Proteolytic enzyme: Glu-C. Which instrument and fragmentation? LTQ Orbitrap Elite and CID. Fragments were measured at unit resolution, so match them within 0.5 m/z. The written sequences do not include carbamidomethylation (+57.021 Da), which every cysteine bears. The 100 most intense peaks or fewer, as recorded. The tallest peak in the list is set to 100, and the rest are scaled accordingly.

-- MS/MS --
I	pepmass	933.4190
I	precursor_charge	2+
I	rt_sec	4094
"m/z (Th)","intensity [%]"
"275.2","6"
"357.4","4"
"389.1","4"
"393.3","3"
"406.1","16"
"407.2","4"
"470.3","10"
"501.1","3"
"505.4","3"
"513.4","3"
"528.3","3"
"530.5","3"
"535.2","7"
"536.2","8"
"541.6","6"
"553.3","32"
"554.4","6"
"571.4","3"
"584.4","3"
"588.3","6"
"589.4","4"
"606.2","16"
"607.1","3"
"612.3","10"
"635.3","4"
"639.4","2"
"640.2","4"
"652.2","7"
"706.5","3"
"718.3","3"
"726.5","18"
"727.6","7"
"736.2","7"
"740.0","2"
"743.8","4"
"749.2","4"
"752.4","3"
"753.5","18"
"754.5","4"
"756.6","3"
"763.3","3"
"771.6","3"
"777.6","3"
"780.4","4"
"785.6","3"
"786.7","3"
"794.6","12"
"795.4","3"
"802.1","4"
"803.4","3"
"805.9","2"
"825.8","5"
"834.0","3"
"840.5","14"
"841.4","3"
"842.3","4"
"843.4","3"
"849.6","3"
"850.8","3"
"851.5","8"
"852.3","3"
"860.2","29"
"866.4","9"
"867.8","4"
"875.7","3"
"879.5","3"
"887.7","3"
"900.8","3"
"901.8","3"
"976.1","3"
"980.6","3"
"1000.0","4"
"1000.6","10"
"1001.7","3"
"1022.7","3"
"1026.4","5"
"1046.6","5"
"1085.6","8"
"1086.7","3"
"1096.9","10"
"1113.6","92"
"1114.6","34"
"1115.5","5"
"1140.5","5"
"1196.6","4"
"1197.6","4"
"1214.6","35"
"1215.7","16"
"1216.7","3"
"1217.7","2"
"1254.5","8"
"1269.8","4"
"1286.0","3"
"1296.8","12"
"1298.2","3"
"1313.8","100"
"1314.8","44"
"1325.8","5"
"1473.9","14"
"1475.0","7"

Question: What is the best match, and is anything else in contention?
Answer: VVRDAANNCITVCNME, probability 99%

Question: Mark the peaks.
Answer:
  1313.8 b12
  1113.6 b10
  1314.8 b12 isotope
  1214.6 b11
  1114.6 b10 isotope
  553.3 y4
  860.2 b15 2+
  753.5 y6
  726.5 b7
  1215.7 b11 isotope
  840.5 b8
  1473.9 b13
  794.6 b14 2+
  1296.8 b12-NH3
  470.3 b4
  1000.6 b9
  612.3 b6
  866.4 y7
  1085.6 a10
  536.2 y4-NH3
  1254.5 y10
  1475.0 b13 isotope
  535.2 y4-H2O
  727.6 b7 isotope
  652.2 y5
  554.4 y4 isotope
  1140.5 y9
  1026.4 y8
  1196.6 b11-H2O
  635.3 y5-NH3
  754.5 y6 isotope
  1001.7 b9 isotope
  393.3 y3
  584.4 a6
  841.4 b8 isotope
  513.4 a5

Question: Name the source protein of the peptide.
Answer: Carbamoyl phosphate synthase arginine-specific large chain, mitochondrial (arg4, O94313), residues 297 to 312.

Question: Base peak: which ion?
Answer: At m/z 1313.8: b12, corresponding to the first 12 residues (VVRDAANNCITV), charge 1+.